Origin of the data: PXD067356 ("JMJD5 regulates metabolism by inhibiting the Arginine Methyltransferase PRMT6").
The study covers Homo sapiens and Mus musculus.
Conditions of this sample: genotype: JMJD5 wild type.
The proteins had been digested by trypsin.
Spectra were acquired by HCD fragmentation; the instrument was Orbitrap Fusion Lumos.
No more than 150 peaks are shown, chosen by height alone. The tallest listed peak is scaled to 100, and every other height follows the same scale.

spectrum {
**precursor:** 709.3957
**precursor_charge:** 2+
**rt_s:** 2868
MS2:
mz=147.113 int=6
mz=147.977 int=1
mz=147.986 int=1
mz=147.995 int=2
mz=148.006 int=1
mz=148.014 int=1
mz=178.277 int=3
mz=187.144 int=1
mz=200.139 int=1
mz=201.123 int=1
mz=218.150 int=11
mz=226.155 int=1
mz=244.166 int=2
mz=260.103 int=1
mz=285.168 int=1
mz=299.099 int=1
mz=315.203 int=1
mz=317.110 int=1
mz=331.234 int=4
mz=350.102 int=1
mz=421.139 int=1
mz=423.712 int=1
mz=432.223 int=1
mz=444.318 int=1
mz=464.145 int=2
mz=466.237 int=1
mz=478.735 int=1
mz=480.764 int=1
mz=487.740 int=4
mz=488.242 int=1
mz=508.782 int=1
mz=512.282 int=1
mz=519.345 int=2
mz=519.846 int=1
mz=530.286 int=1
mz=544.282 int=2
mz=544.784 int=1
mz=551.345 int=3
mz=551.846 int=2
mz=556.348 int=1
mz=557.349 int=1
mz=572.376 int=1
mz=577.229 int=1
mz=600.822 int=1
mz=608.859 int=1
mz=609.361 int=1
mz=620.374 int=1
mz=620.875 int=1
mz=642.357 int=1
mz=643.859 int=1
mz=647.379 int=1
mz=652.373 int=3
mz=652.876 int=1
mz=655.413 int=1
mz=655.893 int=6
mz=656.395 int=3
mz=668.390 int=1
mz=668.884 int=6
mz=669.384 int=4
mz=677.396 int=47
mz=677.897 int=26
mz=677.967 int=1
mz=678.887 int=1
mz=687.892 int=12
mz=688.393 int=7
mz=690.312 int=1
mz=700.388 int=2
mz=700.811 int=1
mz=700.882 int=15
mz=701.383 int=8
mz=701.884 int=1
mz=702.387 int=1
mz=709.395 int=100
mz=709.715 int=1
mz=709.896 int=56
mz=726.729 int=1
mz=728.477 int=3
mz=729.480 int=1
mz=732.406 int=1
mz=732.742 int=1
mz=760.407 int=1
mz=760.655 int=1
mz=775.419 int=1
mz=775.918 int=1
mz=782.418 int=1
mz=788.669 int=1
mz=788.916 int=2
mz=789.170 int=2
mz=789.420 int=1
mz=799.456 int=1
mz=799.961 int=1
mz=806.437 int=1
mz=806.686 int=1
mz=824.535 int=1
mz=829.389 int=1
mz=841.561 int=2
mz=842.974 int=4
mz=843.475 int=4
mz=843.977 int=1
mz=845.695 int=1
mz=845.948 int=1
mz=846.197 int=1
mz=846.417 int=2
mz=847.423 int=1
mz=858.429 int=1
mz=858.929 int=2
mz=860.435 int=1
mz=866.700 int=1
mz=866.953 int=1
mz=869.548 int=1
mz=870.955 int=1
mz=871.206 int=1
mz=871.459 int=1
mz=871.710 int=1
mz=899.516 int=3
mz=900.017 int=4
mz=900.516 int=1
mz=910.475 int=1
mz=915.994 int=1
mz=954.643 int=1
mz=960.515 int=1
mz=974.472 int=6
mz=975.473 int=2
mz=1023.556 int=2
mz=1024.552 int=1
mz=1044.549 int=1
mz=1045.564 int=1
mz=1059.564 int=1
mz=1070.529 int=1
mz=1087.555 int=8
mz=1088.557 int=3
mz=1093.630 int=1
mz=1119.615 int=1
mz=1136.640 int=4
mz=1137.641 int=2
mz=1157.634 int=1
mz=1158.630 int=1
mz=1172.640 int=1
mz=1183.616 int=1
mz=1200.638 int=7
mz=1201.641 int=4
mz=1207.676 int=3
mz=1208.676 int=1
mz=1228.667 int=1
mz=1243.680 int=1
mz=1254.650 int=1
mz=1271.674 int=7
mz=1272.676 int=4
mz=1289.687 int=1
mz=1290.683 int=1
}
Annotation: 147.113 is y1 | 218.150 is y2 | 331.234 is y3 | 444.318 is y4 | 572.376 is y5 | 728.477 is y6 | 841.561 is y7 | 954.643 is y8 | 551.345 is y9²⁺ | 608.859 is y10²⁺ | 652.373 is y11²⁺ | 317.110 is b3 | 464.145 is b4 | 577.229 is b5 | 690.312 is b6 | 846.417 is b7 | 423.712 is b7²⁺ | 974.472 is b8 | 487.740 is b8²⁺ | 1087.555 is b9 | 544.282 is b9²⁺ | 1200.638 is b10 | 600.822 is b10²⁺ | 1271.674 is b11 | 200.139 is y2-H2O | 201.123 is y2-NH3 | 824.535 is y7-NH3 | 519.345 is y9-CH4SO²⁺ | 620.374 is y11-CH4SO²⁺ | 643.859 is y11-NH3²⁺ | 299.099 is b3-H2O | 782.418 is b7-CH4SO | 829.389 is b7-NH3 | 910.475 is b8-CH4SO | 478.735 is b8-H2O²⁺ | 1023.556 is b9-CH4SO | 1070.529 is b9-NH3 | 1136.640 is b10-CH4SO | 1183.616 is b10-NH3 | 1207.676 is b11-CH4SO | 1254.650 is b11-NH3 | 1059.564 is a9 | 1172.640 is a10 | 1243.680 is a11 | 677.396 is p-CH4SO²⁺ | 700.388 is p-H2O²⁺ | 700.882 is p-NH3²⁺ | 709.395 is p²⁺ | 285.168 is int(RQ) | 350.102 is int(SDM[Oxidation]) | 488.242 is b8²⁺ isotope | 519.846 is y9-CH4SO²⁺ isotope | 544.784 is b9²⁺ isotope | 551.846 is y9²⁺ isotope | 609.361 is y10²⁺ isotope | 620.875 is y11-CH4SO²⁺ isotope | 652.876 is y11²⁺ isotope | 677.897 is p-CH4SO²⁺ isotope | 701.383 is p-NH3²⁺ isotope | 701.884 is p-NH3²⁺ 2nd isotope | 702.387 is p-NH3²⁺ 3rd isotope | 709.896 is p²⁺ isotope | 729.480 is y6 isotope | 847.423 is b7 isotope | 975.473 is b8 isotope | 1024.552 is b9-CH4SO isotope | 1088.557 is b9 isotope | 1137.641 is b10-CH4SO isotope | 1201.641 is b10 isotope | 1208.676 is b11-CH4SO isotope | 1272.676 is b11 isotope
What it could be:
1. [Carbamyl]-ASDM[Oxidation]LIRQLLAK, probability 90%
PTMs: carbamylation on the N-terminus and oxidation on M4
Chemical formula: C60H108N18O19S
Calculated mass: 1416.7759 Da
Mass error: +0.7 ppm
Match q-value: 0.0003
Measured neutral mass: 1416.777 Da
Stretches of unproven order: none